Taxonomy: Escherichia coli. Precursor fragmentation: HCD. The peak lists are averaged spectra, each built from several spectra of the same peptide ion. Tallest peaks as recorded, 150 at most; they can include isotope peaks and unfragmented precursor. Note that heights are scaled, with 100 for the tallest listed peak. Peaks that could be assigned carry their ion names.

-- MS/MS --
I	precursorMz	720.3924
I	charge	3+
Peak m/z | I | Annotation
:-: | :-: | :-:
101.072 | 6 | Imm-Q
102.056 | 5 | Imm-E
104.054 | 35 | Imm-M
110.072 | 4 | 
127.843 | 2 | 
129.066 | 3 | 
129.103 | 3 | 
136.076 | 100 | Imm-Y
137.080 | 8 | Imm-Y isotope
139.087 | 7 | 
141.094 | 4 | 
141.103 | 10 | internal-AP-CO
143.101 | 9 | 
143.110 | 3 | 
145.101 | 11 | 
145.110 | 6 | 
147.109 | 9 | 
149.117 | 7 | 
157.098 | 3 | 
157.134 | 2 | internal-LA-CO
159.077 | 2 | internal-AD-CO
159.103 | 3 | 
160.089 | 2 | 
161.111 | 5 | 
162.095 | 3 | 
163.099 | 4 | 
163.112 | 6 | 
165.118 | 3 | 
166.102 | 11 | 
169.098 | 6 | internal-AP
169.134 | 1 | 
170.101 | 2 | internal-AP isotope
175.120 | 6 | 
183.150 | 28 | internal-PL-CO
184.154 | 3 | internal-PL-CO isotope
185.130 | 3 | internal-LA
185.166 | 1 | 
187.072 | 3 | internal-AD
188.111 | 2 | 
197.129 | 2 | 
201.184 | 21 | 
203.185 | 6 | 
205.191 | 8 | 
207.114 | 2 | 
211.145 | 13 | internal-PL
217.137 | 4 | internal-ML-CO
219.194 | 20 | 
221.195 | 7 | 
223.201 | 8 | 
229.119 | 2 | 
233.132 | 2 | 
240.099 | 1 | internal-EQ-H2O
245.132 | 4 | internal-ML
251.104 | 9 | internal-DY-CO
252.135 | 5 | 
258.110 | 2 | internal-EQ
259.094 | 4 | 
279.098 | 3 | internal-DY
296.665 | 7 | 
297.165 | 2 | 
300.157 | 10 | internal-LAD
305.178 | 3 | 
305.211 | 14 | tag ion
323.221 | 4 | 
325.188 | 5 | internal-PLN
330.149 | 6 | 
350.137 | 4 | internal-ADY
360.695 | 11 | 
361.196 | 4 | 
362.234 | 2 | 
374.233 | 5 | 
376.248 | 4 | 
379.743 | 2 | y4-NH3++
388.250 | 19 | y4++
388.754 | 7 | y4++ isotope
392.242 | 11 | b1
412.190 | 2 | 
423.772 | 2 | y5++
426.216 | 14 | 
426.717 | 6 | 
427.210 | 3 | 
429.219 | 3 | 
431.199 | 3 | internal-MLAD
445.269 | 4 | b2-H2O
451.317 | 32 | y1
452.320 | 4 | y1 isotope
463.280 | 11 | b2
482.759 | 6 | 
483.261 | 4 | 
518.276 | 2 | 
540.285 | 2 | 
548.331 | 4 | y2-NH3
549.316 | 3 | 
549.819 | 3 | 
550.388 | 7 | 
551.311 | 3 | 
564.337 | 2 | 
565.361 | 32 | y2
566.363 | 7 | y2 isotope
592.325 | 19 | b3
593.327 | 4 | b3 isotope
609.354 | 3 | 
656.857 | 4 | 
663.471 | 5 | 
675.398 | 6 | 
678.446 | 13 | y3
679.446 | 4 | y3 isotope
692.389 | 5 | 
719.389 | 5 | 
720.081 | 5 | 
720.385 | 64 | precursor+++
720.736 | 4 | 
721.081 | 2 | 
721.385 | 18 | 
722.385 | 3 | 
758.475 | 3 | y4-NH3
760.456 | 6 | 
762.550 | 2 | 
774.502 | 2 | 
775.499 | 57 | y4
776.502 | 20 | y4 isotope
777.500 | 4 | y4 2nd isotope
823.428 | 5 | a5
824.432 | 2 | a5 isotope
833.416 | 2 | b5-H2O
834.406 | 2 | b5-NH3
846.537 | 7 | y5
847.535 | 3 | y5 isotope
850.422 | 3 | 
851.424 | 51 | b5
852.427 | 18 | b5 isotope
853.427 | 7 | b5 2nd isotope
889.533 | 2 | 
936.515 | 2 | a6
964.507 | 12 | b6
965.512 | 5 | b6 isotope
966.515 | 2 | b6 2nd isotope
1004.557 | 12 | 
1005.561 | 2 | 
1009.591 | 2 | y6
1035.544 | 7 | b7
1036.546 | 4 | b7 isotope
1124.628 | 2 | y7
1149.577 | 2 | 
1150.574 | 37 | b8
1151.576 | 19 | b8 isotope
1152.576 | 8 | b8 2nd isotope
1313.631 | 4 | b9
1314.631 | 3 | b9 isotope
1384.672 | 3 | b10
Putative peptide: (+304.21)-SAEQMLADYAPLNK(+304.21) (firm)
Mods: an iTRAQ 8-plex tag on the N-terminus and an iTRAQ 8-plex tag on K14
Bond coverage: 12 of 13
Stretches of unproven order: Q4-M5